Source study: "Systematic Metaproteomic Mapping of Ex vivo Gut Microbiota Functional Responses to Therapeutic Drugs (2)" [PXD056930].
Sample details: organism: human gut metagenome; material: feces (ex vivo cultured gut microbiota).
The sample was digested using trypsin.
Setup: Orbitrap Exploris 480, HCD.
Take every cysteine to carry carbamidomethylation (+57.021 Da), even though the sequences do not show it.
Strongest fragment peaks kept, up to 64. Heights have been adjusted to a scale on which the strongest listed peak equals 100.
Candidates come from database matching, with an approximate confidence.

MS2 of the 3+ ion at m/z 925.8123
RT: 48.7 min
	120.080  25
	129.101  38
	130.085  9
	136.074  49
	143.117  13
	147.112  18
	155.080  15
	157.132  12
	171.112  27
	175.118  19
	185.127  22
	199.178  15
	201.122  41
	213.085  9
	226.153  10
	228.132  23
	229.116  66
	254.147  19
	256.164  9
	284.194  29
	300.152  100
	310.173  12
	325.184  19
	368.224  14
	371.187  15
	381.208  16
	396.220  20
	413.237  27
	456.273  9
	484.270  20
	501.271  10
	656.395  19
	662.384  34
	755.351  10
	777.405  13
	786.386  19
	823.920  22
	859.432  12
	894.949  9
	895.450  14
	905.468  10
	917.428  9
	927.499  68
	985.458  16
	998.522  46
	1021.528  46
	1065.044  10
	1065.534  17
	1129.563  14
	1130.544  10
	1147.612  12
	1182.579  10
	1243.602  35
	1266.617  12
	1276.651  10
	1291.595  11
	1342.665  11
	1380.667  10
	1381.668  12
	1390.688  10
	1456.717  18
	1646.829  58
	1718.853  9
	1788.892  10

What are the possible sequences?
DLALAYSPGVAAPCLEIEKDPLAAYK - confident

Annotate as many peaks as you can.
y1-H2O	129.101
y1-NH3	130.085
Imm-Y	136.074
internal VA-CO	143.117
y1	147.112
internal PG	155.080
internal LA-CO	157.132
internal VA	171.112
internal LA	185.127
a2	201.122
internal DP	213.085
internal GVA	228.132
b2	229.116
internal PGV	254.147
internal ALA	256.164
b3	300.152
y2	310.173
internal PGVA	325.184
y3	381.208
internal PGVAA	396.220
b4	413.237
b5	484.270
y6	662.384
y7	777.405
y14(2+)	823.920
y15(2+)	859.432
y16(2+)	894.949
y16(2+) M+1	895.450
y19(2+)	1021.528
y20(2+)	1065.044
b12	1129.563
y10	1147.612
y11	1276.651
y14	1646.829
y16	1788.892

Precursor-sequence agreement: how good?
Calculation gives m/z 925.8140, hence an error of -1.8 ppm.

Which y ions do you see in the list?
y1, y2, y3, y6, y7, y10, y11, y14, y15, y16, y19 and y20.